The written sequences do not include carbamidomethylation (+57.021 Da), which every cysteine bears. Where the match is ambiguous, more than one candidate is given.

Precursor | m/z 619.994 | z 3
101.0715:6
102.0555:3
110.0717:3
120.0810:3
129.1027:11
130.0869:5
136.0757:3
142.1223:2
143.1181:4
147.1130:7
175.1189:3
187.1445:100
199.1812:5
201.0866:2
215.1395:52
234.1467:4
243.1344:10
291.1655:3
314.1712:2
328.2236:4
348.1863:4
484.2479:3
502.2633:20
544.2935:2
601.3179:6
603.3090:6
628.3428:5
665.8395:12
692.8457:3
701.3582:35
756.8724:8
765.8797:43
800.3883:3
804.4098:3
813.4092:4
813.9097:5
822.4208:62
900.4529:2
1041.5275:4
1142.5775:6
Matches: {"TLLEAENSRLQTPGGGSK": "99%"}
Mods: none
Calculated monoisotopic mass: 1856.9592 Da
Explained intensity: 91%
Species: Homo sapiens
Observed mass: 1856.960 Da
Fragment assignments:
- a2, 187.1445
- y16++, 822.4208
- b2, 215.1395
- y15++, 765.8797
- y14++, 701.3582
- y6, 502.2633
- y13++, 665.8395
- y1-H2O, 129.1027
- int. LE, 243.1344
- y15-H2O++, 756.8724
- y1, 147.1130
- y12++, 601.3179
- Q immonium, 101.0715
- y7, 603.3090
- y16-NH3++, 813.9097
- y1-NH3, 130.0869
- b3, 328.2236
- y2, 234.1467
- y16-H2O++, 813.4092
- y4, 348.1863
- y3, 291.1655
- b16-NH3++, 804.4098
- y6-H2O, 484.2479
- E immonium, 102.0555
- y14-NH3++, 692.8457
- y11++, 544.2935
- int. EA, 201.0866
- int. LEA, 314.1712

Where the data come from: The sample comes from Homo sapiens. Sample conditions: material: cells; extract: HLA class I bound peptides (immunoprecipitation); fraction: SCX fraction 2. Fragmentation used: HCD.